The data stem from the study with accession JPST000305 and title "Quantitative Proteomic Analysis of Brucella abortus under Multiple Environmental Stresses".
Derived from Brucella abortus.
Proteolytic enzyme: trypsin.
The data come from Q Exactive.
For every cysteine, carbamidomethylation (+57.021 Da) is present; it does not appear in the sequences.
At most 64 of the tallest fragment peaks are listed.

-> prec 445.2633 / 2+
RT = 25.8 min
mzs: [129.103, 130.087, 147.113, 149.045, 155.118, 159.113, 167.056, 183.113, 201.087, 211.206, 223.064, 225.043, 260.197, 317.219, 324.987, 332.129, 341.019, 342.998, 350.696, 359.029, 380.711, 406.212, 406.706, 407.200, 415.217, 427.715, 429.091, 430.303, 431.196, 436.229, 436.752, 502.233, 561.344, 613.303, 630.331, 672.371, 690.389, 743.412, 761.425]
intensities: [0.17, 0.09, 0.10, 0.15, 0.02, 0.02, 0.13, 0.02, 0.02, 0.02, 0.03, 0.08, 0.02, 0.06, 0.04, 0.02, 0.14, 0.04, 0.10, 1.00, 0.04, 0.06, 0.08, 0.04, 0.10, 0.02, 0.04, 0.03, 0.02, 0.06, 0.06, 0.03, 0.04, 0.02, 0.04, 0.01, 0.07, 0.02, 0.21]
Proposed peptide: KAEMLGIK (0.99)
Modified residues: none; Chemical formula: C39H72N10O11S; Bonds covered: 7 of 7; Protein: Argininosuccinate synthase (argG, Q57FU2); Residues: 54-61; Taxon: Brucella abortus; Residues whose order the peaks leave open: none
Labelled peaks:
ion	m/z
y(1)	147.113
y(2)	260.197
y(3)	317.219
y(4)	430.303
y(5)	561.344
y(6)	690.389
y(7)	761.425
b(6)	630.331
b(7)	743.412
y(1)-H2O	129.103
y(1)-NH3	130.087
y(6)-H2O	672.371
b(2)-NH3	183.113
b(6)-NH3	613.303
precursor-NH3^2+	436.752
internal AEM	332.129
internal EMLG	431.196